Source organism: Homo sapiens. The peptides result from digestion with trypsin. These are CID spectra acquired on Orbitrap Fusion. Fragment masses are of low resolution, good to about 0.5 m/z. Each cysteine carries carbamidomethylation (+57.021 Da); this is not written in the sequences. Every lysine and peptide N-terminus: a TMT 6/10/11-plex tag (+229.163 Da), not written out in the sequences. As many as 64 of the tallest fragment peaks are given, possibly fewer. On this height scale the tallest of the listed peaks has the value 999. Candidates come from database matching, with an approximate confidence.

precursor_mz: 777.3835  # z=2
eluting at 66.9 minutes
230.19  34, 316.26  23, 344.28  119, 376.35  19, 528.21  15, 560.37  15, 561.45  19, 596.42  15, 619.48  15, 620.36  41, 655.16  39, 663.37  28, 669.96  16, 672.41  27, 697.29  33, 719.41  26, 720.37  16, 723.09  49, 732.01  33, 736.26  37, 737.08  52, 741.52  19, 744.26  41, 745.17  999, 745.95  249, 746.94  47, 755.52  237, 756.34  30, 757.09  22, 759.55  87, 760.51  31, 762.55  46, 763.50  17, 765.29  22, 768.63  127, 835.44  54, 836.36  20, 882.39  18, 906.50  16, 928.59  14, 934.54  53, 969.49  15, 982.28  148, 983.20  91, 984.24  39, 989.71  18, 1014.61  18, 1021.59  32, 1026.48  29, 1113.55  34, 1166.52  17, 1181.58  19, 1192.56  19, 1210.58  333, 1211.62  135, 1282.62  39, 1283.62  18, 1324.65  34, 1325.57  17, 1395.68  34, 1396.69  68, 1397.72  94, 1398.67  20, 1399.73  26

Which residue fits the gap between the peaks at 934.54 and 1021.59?
Gap of 87.05 observed, consistent with residue mass 87.03 for serine (S).

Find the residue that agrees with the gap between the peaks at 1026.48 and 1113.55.
The interval measures 87.07 and matches serine (S), residue mass 87.03.

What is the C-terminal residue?
Arginine, i.e. R.

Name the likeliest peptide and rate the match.
NPSGSYVSCTPR
Assignment confidence: firm, 99%

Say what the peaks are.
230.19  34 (unassigned), 316.26  23 (a1), 344.28  119 (b1), 376.35  19 (unassigned), 528.21  15 (unassigned), 560.37  15 (unassigned), 561.45  19 (unassigned), 596.42  15 (unassigned), 619.48  15 (unassigned), 620.36  41 (y5), 655.16  39 (unassigned), 663.37  28 (unassigned), 669.96  16 (unassigned), 672.41  27 (b5), 697.29  33 (unassigned), 719.41  26 (y6), 720.37  16 (unassigned), 723.09  49 (unassigned), 732.01  33 (unassigned), 736.26  37 (unassigned), 737.08  52 (unassigned), 741.52  19 (unassigned), 744.26  41 (unassigned), 745.17  999 (unassigned), 745.95  249 (unassigned), 746.94  47 (unassigned), 755.52  237 (unassigned), 756.34  30 (unassigned), 757.09  22 (unassigned), 759.55  87 (unassigned), 760.51  31 (unassigned), 762.55  46 (unassigned), 763.50  17 (unassigned), 765.29  22 (unassigned), 768.63  127 (precursor-H2O 2+), 835.44  54 (b6), 836.36  20 (b6 iso1), 882.39  18 (unassigned), 906.50  16 (unassigned), 928.59  14 (unassigned), 934.54  53 (b7), 969.49  15 (unassigned), 982.28  148 (unassigned), 983.20  91 (unassigned), 984.24  39 (unassigned), 989.71  18 (unassigned), 1014.61  18 (unassigned), 1021.59  32 (b8), 1026.48  29 (y9), 1113.55  34 (y10), 1166.52  17 (unassigned), 1181.58  19 (b9), 1192.56  19 (y11-H2O), 1210.58  333 (y11), 1211.62  135 (y11 iso1), 1282.62  39 (b10), 1283.62  18 (b10 iso1), 1324.65  34 (unassigned), 1325.57  17 (unassigned), 1395.68  34 (unassigned), 1396.69  68 (unassigned), 1397.72  94 (unassigned), 1398.67  20 (unassigned), 1399.73  26 (unassigned)

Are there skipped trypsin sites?
None present.

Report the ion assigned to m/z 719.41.
The annotation at m/z 719.41 is y6, which stands for the last 6 residues (VSCTPR), charge 1+.

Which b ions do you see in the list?
b1, b5, b6, b7, b8, b9 and b10.